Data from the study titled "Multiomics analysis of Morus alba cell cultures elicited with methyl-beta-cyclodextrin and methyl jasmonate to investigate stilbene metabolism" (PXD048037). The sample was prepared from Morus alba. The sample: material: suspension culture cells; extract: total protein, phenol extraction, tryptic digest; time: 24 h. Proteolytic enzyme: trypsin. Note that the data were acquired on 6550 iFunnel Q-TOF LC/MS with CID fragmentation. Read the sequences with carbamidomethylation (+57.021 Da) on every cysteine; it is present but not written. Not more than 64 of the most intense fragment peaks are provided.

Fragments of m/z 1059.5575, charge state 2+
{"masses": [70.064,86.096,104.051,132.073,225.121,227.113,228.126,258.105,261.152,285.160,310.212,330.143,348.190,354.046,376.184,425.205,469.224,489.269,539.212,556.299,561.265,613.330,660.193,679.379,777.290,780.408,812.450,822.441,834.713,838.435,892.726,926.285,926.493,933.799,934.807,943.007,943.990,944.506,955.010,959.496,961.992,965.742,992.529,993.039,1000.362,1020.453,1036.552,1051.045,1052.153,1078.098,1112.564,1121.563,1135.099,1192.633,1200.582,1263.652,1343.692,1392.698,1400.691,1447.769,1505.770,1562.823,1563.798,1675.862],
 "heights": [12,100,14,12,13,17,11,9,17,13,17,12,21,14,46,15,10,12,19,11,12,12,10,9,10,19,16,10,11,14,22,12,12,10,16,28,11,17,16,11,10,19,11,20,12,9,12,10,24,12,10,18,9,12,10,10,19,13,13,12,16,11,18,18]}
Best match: LSNQLGLEAAVEATAEFLNK
Est. probability: 99%
Lower-ranked matches: none in contention
Modifications: none | Chemical formula: C93H152N24O32 | Mass error: -0.0 ppm | Explained intensity: 30%
Fragment annotation: imm. L/I = 86.096, y16 = 1675.862, y10 = 1121.563, y2 = 261.152, y14 = 1505.770, y16²⁺ = 838.435, y13 = 1392.698, b9 = 926.493, y11 = 1192.633, b6 = 613.330, y15 = 1562.823, b5 = 556.299, y18²⁺ = 959.496, y12 = 1263.652, prec-NH3²⁺ = 1051.045, y7 = 822.441